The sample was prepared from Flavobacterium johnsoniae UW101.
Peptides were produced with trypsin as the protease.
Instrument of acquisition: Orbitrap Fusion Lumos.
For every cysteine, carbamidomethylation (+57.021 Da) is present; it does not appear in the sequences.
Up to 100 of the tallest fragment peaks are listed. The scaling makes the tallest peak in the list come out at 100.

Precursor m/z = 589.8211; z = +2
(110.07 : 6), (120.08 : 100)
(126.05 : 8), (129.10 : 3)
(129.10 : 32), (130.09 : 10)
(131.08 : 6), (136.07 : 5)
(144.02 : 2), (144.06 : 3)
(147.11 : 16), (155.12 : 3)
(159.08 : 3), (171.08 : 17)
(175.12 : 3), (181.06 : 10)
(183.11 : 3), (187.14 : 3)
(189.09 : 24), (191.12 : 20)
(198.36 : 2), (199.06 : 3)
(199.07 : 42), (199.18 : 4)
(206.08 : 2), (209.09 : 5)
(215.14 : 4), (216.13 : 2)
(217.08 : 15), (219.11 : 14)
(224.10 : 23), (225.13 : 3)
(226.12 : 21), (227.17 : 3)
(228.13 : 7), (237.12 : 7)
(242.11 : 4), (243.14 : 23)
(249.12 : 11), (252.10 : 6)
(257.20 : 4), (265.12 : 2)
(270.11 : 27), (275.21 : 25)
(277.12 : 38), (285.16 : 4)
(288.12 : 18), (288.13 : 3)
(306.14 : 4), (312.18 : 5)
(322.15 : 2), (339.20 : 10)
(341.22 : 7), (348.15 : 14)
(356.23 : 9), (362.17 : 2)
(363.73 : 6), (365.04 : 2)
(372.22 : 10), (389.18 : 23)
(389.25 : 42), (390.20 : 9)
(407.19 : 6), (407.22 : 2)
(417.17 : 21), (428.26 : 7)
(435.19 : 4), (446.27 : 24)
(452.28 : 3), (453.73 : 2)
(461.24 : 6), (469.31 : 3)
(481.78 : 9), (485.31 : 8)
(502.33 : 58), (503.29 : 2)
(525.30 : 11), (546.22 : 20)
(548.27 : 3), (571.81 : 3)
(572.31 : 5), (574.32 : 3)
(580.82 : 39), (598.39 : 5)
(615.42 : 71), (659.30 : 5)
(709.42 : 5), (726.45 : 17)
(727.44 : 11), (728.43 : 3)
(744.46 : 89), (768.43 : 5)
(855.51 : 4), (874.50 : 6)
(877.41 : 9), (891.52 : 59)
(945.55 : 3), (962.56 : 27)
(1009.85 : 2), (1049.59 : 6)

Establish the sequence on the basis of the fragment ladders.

The precursor sits at m/z 589.8211 with charge 2+, so the neutral mass is 1177.628 Da.

y ladder from the C-terminus, baseline water + proton = 19.018:
y1 147.11: +128.09 = K
y2 275.21: +128.10 = K
y3 389.25: +114.04 = N
y4 502.33: +113.08 = L/I
y5 615.42: +113.09 = L/I
y6 744.46: +129.04 = E
y7 891.52: +147.06 = F
y8 962.56: +71.04 = A
y9 1049.59: +87.03 = S
From the final y ion to the full peptide (MH+): 129.04 = E

b series (read from the N-terminus; start 1.007, a proton):
b2 217.08: +216.07 = a gap consistent with D + T, or E + S
b3 288.12: +71.04 = A
b4 435.19: +147.07 = F

Matched to ESAFEILNKK, 1177.634 Da calc. The steps do not tell L from I, so the letters chosen there are not shown by the ladders.

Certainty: firm
Fragment annotation: F immonium 120.08, y(6) 744.46, y(5) 615.42, y(7) 891.52, y(4) 502.33, y(3) 389.25, b(2)-18 199.07, prec-18^2 580.82, internal FE 277.12, y(1)-18 129.10, y(8) 962.56, b(3)-18 270.11, y(2) 275.21, y(7)^2 446.27, a(2) 189.09, internal NK 243.14, b(4)-18 417.17, b(5)-18 546.22, internal AF-28 191.12, b(3) 288.12, y(6)-18 726.45, y(1) 147.11, b(2) 217.08, internal AF 219.11, internal AFE 348.15, internal FE-28 249.12, y(9)^2 525.30, y(1)-17 130.09, y(3)-17 372.22, y(8)^2 481.78, internal FEI 390.20, internal LNK 356.23, y(4)-17 485.31, internal LN 228.13, internal ILN 341.22, y(6)-18^2 363.73, y(7)-17 874.50, y(9) 1049.59, internal SA-28 131.08, internal AFEI 461.24, a(4) 407.19, b(6)-18 659.30, y(5)-17 598.39, internal IL-28 199.18, b(4) 435.19, internal SAF 306.14, y(2)-18 257.20, internal SA 159.08, internal SAF-18 288.13, internal IL 227.17, internal ILNK 469.31